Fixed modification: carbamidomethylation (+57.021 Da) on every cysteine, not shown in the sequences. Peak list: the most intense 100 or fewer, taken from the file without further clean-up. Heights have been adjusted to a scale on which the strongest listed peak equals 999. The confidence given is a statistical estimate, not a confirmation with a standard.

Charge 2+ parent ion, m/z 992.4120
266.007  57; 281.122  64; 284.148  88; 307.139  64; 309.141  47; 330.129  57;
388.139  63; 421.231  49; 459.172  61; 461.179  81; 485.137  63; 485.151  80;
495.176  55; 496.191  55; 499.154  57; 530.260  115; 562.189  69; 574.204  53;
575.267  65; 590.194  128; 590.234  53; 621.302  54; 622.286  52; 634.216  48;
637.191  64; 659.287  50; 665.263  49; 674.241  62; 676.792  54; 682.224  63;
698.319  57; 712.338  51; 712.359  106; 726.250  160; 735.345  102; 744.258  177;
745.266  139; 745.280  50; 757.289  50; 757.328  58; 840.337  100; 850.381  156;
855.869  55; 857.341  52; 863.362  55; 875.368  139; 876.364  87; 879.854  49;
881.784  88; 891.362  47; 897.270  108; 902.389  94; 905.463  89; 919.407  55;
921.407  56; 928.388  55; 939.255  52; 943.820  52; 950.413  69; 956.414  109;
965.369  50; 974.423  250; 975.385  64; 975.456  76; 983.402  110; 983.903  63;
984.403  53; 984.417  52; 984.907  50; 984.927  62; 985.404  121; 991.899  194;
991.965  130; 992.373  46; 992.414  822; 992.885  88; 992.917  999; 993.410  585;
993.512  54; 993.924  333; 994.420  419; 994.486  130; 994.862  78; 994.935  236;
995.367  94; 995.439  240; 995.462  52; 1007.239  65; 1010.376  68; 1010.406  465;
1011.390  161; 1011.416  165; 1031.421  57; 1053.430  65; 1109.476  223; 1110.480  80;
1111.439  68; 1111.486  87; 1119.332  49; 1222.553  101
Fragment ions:
  992.917 p^2+ iso1
  992.414 p^2+
  993.410 p^2+ iso2
  1010.406 y9
  974.423 b9
  1109.476 y10
  744.258 b7-18
  1011.416 y9 iso1
  850.381 y8
  745.266 b7-18 iso1
  875.368 b8
  590.194 b5
  983.402 p-18^2+
  956.414 b9-18
  735.345 y7
  1222.553 y11
  1111.486 y10 iso2
  876.364 b8 iso1
  485.151 b4-18
  1110.480 y10 iso1
  307.139 y2
  388.139 b3
  983.903 p-18^2+ iso1
  863.362 y16^2+
  621.302 y6
  984.403 p-18^2+ iso2
  857.341 b8-18
  984.907 p-18^2+ iso3
Rank 1: EEEDSTALVCDNGSGLCK
P(correct): 99%
Formula: C77H126N22O35S2 | Theoretical neutral mass: 1982.8197 Da | Precursor error: -5.2 ppm | Bonds covered: 10 of 17 | Species: Homo sapiens | Precursor neutral mass: 1982.809 Da

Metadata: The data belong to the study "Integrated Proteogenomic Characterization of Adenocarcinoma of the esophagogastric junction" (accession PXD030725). The biological source of the sample is Homo sapiens. Sample conditions: material: esophagogastric junction tissue. The digestion used trypsin. MS used: autoflex.